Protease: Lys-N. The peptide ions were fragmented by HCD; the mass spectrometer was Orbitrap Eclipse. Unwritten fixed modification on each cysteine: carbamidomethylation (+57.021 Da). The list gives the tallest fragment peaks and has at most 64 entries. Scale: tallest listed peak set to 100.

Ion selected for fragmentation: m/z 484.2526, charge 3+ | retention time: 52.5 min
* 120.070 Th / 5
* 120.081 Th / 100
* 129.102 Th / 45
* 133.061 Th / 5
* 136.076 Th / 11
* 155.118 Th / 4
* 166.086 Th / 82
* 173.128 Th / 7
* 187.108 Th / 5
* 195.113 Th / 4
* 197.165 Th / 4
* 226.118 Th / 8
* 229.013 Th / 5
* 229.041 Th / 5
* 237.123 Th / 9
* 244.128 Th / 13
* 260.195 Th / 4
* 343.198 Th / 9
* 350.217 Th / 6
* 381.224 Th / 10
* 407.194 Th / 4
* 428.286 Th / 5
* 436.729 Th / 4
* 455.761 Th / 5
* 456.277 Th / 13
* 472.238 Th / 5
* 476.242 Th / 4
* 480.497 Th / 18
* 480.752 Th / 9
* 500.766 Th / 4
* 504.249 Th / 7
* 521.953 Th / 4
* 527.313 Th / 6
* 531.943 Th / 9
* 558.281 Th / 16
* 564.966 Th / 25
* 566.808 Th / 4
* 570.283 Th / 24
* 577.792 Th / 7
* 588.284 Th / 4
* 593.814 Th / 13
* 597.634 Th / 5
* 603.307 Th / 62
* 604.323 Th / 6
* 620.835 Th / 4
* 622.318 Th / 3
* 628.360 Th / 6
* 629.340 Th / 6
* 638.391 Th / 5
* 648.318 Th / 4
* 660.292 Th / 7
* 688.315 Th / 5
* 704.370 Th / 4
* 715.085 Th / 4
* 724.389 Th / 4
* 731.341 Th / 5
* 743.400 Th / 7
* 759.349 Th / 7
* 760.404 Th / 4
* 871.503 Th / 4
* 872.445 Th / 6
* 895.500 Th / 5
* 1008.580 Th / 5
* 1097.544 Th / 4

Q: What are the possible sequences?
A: KDVIATDKEDVAF - very strong

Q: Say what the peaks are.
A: 120.081: imm. F, 166.086: y1, 226.118: b2-H2O, 237.123: y2, 244.128: b2, 343.198: b3, 428.286: a4, 456.277: b4, 472.238: internal KEDV, 500.766: b9++, 527.313: b5, 558.281: b10++, 604.323: y11++, 628.360: b6, 743.400: b7, 871.503: b8, 1097.544: b10-H2O